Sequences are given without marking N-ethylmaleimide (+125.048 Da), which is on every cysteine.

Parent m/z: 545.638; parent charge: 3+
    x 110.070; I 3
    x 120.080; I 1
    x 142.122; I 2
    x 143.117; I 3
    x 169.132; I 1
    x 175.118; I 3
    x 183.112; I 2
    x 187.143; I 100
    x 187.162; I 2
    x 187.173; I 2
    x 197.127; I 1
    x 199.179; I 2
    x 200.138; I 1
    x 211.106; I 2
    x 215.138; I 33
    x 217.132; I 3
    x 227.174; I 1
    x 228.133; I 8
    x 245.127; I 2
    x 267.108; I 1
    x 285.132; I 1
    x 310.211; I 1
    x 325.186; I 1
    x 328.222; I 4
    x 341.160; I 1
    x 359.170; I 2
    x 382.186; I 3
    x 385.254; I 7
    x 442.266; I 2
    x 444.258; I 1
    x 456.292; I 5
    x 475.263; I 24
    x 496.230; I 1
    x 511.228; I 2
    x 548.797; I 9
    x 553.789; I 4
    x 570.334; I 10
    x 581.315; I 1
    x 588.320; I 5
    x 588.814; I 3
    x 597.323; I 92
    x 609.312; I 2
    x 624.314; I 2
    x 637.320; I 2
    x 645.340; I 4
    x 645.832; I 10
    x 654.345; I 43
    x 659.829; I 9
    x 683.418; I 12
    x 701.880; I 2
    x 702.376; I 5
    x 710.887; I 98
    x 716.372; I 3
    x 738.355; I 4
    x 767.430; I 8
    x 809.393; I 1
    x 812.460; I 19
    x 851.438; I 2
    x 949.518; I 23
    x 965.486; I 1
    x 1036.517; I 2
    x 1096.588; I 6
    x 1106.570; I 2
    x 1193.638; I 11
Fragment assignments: 175.118 = y1, 385.254 = y3, 456.292 = y4, 570.334 = y5, 683.418 = y6, 812.460 = y7, 949.518 = y8, 475.263 = y8++, 1096.588 = y9, 548.797 = y9++, 1193.638 = y10, 597.323 = y10++, 654.345 = y11++, 710.887 = y12++, 767.430 = y13++, 215.138 = b2, 328.222 = b3, 442.266 = b4, 588.320 = y10-H2O++, 588.814 = y10-NH3++, 645.340 = y11-H2O++, 645.832 = y11-NH3++, 701.880 = y12-H2O++, 702.376 = y12-NH3++, 197.127 = b2-H2O, 310.211 = b3-H2O, 187.143 = a2, 199.179 = internal LL-CO, 200.138 = internal LN-CO, 217.132 = internal PF-CO, 227.174 = internal LL, 228.133 = internal LN, 245.127 = internal PF, 267.108 = internal HE, 285.132 = internal FH, 325.186 = internal LNP, 359.170 = internal NPF, 382.186 = internal PFH, 496.230 = internal NPFH, 511.228 = internal PFHE, 624.314 = internal PFHEL, 738.355 = internal PFHELN, 110.070 = immonium H, 120.080 = immonium F
Best candidate: TLLNPFHELNAPIR, probability 0.99
Modified residues: none | Bond coverage: 12 of 13 | Order not fixed by the main ion series: P12-I13

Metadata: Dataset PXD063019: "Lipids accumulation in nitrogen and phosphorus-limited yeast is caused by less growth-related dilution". Species in the dataset: Yarrowia lipolytica and Rhodotorula toruloides. Proteins were subjected to digestion with trypsin. Fragmented using HCD.